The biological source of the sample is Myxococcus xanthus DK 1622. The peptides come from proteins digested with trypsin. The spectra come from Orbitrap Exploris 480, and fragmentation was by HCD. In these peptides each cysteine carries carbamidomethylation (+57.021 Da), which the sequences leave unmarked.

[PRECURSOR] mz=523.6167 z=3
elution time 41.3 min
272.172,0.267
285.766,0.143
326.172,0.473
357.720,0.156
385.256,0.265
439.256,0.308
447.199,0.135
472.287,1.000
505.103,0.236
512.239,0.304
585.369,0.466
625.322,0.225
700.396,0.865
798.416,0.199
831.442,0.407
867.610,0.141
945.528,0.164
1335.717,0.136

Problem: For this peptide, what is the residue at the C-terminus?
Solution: That is arginine (R).

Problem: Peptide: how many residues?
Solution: 14 residues in total.

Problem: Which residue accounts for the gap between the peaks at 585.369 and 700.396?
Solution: The difference is 115.027, which corresponds to aspartate (D), residue mass 115.027.

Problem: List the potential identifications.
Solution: DAPDLILMDLSLPR, confident

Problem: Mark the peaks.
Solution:
| m/z | ion |
|---|---|
| 272.172 | y(2) |
| 385.256 | y(3) |
| 472.287 | y(4) |
| 585.369 | y(5) |
| 700.396 | y(6) |
| 831.442 | y(7) |
| 512.239 | b(5) |
| 625.322 | b(6) |
| 326.172 | internal PDL |
| 439.256 | internal PDLI |

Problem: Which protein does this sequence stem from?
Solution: histidine kinase (MXAN_0733, Q1DEC4), residues 901 to 914.

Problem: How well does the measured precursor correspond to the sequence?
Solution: Error in ppm: +0.2 (calculated m/z 523.6166).